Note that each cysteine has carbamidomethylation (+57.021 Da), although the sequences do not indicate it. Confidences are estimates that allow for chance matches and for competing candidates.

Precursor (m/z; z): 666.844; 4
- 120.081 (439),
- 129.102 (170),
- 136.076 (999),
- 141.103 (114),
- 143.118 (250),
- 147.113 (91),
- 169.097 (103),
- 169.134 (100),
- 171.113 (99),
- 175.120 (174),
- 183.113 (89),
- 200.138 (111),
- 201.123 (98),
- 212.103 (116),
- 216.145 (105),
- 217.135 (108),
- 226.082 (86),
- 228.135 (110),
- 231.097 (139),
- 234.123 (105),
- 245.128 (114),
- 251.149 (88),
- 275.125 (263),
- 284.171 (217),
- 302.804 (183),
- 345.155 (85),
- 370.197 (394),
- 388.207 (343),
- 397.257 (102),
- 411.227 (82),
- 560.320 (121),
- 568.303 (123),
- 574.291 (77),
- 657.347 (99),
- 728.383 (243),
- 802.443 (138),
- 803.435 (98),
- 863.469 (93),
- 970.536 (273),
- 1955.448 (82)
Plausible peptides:
* HHIPTAAYQNFTEIAPALEYLHK: 90%
Modifications: none | Chemical formula: C124H182N32O34 | Calculated mass: 2663.3496 Da | Intensity explained: 68% | Taxon: Proteus mirabilis | Measured neutral mass: 2663.347 Da | Residues the ladder does not order: P4-A6, Y8-A15, P16-A17, L18-E19
Fragment assignments: 120.081 (imm. F), 129.102 (y1-18), 136.076 (imm. Y), 141.103 (AP-28 internal), 147.113 (y1), 169.097 (AP internal), 231.097 (TE internal), 251.149 (HI internal), 275.125 (b2), 284.171 (y2), 370.197 (b3-18), 388.207 (b3), 397.257 (y3), 411.227 (EIAP internal), 560.320 (y4), 568.303 (b5-18), 574.291 (PALEY internal), 657.347 (b6), 728.383 (b7), 802.443 (y6), 970.536 (y8)

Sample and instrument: The study's record names Candida albicans and Proteus mirabilis HI4320. Conditions of this sample: strain: HI4320; medium: KBM cell culture medium; treatment: none (unconditioned medium); time: 5 h. The protease used was trypsin. Instrument | Q Exactive HF.